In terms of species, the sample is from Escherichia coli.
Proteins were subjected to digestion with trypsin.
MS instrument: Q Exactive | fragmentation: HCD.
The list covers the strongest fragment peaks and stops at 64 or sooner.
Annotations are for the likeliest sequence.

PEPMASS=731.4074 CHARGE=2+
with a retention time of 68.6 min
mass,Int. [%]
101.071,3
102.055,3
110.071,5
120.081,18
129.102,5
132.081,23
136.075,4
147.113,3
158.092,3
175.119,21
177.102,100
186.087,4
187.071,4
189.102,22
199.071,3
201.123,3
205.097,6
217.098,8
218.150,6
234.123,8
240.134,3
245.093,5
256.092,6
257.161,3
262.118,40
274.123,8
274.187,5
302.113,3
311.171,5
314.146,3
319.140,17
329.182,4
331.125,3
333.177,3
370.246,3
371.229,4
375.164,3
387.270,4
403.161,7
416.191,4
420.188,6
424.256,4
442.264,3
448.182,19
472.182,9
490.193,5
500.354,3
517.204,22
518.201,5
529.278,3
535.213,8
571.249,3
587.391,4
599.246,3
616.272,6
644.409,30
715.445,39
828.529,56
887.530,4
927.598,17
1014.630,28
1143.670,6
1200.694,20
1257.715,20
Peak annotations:
175.119: y1+
274.187: y2+
387.270: y3+
500.354: y4+
587.391: y5+
644.409: y6+
715.445: y7+
828.529: y8+
927.598: y9+
1014.630: y10+
1143.670: y11+
1200.694: y12+
1257.715: y13+
205.097: b1+
262.118: b2+
319.140: b3+
448.182: b4+
535.213: b5+
158.092: y1-NH3+
257.161: y2-NH3+
370.246: y3-NH3+
517.204: b5-H2O+
616.272: b6-H2O+
177.102: a1+
234.123: a2+
420.188: a4+
187.071: int. GE
201.123: int. SI
329.182: int. LAGS
331.125: int. GGES
371.229: int. SVLA
102.055: immonium E
120.081: immonium F
Plausible peptides:
* [Carbamidomethyl]-FGGESVLAGSIIVR	90%
Chemical formula: C65H108N18O20
Monoisotopic mass: 1460.7987 Da
Error: +1.0 ppm
Bond coverage: 13 of 13
Source protein: Large ribosomal subunit protein bL27 (rpmA, P0A7M0)
Location: 26-39
Precursor neutral mass: 1460.800 Da